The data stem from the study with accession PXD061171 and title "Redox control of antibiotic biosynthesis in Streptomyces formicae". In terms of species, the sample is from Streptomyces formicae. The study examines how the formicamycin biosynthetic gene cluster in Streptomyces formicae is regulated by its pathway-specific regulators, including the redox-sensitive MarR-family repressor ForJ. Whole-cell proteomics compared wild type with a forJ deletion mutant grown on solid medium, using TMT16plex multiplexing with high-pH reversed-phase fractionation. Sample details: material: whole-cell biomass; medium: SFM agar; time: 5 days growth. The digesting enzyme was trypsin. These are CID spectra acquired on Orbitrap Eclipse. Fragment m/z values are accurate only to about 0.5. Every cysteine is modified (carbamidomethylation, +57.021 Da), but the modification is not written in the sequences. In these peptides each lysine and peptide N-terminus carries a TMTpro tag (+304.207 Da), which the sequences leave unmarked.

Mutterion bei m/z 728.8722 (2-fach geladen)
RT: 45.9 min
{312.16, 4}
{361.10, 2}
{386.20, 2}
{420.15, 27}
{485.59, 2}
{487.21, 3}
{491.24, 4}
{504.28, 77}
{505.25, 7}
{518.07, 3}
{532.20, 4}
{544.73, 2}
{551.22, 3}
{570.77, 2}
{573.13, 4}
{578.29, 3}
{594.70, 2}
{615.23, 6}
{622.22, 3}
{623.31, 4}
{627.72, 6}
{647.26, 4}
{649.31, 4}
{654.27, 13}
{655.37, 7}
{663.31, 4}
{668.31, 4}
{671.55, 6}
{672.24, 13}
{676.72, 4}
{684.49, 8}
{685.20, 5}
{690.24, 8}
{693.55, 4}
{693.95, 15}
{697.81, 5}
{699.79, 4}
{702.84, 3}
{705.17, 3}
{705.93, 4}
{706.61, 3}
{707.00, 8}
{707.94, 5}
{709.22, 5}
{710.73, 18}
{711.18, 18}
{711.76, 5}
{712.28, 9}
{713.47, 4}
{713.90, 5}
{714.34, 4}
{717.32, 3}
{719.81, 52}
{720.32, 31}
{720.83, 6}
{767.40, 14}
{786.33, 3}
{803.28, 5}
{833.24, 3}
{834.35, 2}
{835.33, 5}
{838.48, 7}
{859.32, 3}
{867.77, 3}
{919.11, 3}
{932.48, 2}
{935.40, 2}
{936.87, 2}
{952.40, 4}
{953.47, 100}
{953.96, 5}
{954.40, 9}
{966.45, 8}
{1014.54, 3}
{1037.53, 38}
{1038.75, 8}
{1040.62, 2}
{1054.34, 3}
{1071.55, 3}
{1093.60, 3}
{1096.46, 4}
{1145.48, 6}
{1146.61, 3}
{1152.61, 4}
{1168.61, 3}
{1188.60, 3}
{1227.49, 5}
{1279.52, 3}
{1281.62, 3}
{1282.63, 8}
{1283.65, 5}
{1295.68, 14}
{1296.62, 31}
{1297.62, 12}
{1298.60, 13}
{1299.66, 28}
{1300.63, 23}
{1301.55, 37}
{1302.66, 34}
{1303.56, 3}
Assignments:
- y_5, 504.28
- y_7, 690.24
- y_9, 966.45
- y_10, 1037.53
- b_1, 420.15
- b_2, 491.24
- b_3, 654.27
- b_4, 767.40
- b_5, 838.48
- b_6, 953.47
- b_7, 1040.62
- b_9, 1168.61
- b_10, 1282.63
- y_5-NH3, 487.21
- y_7-H2O, 672.24
- y_8-NH3, 786.33
- b_6-H2O, 935.40
- b_8-H2O, 1093.60
- precursor-H2O²⁺, 719.81
- y_5 isotope, 505.25
- b_10 isotope, 1283.65
First choice: DAYIADSAGNR, probability 99%
Mods: only the fixed ones; Chemical formula: C55[13C]7H98N16[15N]2O22; Monoisotopic mass: 1455.7279 Da; Precursor error: +1.4 ppm; Intensity explained: 42%; Backbone bonds with an ion: 9 of 10; Order not shown by the fragments: A8-G9